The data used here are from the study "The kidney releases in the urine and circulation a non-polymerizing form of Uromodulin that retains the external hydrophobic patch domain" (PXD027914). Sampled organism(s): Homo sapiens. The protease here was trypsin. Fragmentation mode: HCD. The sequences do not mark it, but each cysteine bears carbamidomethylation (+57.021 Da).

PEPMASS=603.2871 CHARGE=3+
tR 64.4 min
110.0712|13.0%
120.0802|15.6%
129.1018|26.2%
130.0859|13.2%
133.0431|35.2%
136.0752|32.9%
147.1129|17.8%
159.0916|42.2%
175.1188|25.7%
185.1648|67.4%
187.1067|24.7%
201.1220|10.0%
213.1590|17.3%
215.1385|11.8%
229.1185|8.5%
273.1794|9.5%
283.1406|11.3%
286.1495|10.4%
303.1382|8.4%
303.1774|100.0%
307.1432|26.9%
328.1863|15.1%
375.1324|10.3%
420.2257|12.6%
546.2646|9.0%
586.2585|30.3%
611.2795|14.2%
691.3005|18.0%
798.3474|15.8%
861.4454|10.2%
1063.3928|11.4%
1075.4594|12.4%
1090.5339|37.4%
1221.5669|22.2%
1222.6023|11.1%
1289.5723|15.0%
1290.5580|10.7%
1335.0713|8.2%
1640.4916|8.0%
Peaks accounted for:
y1-H2O: 129.10
y1-NH3: 130.09
immonium C(cam): 133.04
y1: 147.11
a2: 185.16
b2: 213.16
y2: 307.14
b3: 328.19
int. DVC: 375.13
y3: 420.23
y11(2+): 611.28
y12(2+): 691.30
y14(2+): 798.35
y10: 1090.53
y11: 1221.57
Possible sequences:
1. VLDVCMGGGDRDILCK, near certain, 99%
Backbone bonds with an ion: 8 of 15; Taxon: Homo sapiens; Neutral mass: 1806.839 Da; Specificity: one end was not made by the enzyme